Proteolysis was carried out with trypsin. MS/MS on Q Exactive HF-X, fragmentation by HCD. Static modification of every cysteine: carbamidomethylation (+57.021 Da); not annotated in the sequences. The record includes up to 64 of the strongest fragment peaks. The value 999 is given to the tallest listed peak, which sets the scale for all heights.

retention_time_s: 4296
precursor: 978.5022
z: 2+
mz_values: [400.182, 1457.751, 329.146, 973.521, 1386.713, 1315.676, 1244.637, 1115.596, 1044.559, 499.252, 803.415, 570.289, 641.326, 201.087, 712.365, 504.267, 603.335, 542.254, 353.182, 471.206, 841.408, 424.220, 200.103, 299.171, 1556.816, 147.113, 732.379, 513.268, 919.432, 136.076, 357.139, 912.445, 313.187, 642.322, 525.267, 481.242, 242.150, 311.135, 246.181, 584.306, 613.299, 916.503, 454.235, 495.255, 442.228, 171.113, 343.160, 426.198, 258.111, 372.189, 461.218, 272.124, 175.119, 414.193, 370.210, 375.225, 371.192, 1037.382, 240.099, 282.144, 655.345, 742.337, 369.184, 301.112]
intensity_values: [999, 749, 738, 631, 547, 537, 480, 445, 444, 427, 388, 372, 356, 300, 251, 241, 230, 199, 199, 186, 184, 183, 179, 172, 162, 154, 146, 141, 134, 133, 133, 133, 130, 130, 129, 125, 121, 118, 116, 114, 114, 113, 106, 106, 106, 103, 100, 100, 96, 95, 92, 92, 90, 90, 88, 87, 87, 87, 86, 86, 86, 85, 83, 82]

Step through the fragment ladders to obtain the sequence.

Given a precursor m/z of 978.5022 and a charge of 2+, the neutral mass equals 1954.990 Da.

y ladder, starting at 19.018 for water plus a proton, read from the C-terminus:
y1 147.113: +128.095 = K
y2 246.181: +99.068 = V
y3 375.225: +129.044 = E
y4 504.267: +129.042 = E
y5 603.335: +99.068 = V
y6 732.379: +129.044 = E
y7 803.415: +71.036 = A
y8 916.503: +113.088 = L/I
y9 973.521: +57.018 = G
y10 1044.559: +71.038 = A
y11 1115.596: +71.037 = A
y12 1244.637: +129.041 = E
y13 1315.676: +71.039 = A
y14 1386.713: +71.037 = A
y15 1457.751: +71.038 = A
y16 1556.816: +99.065 = V
Subtract the last y ion from the whole peptide (MH+): 399.18 = a gap of unknown composition

b series, read from the N-terminus, starting from a proton (1.007):
b2 201.087: +200.080 = possibly A + E
b3 329.146: +128.059 = Q
b4 400.182: +71.036 = A
b5 499.252: +99.070 = V
b6 570.289: +71.037 = A
b7 641.326: +71.037 = A
b8 712.365: +71.039 = A
b9 841.408: +129.043 = E
b10 912.445: +71.037 = A

These steps get as far as {200.080}QAVAAAEAAGLAEVEEVK, leaving the gaps open. Each L may be isoleucine.

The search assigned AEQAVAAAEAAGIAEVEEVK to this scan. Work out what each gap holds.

200.080 Da is AE, whose residues add up to 200.080.
Peptide mass: 1954.985 Da (calculated).

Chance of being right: 0.99
Fragment assignments: y1 at 147.113, internal AV at 171.113, internal QA at 200.103, b2 at 201.087, internal EQ-H2O at 240.099, internal AVA at 242.150, y2 at 246.181, internal EQ at 258.111, internal AAE at 272.124, internal QAV at 299.171, b3-H2O at 311.135, internal AVAA at 313.187, b3 at 329.146, internal AAAE at 343.160, internal QAVA at 370.210, internal GIAE at 371.192, a4 at 372.189, y3 at 375.225, b4 at 400.182, b5-H2O at 481.242, b5 at 499.252, y4 at 504.267, b6 at 570.289, y5 at 603.335, b7 at 641.326, b8 at 712.365, y6 at 732.379, y7 at 803.415, b9 at 841.408, b10 at 912.445, y8 at 916.503, y9 at 973.521, y10 at 1044.559, y11 at 1115.596, y12 at 1244.637, y13 at 1315.676, y14 at 1386.713, y15 at 1457.751, y16 at 1556.816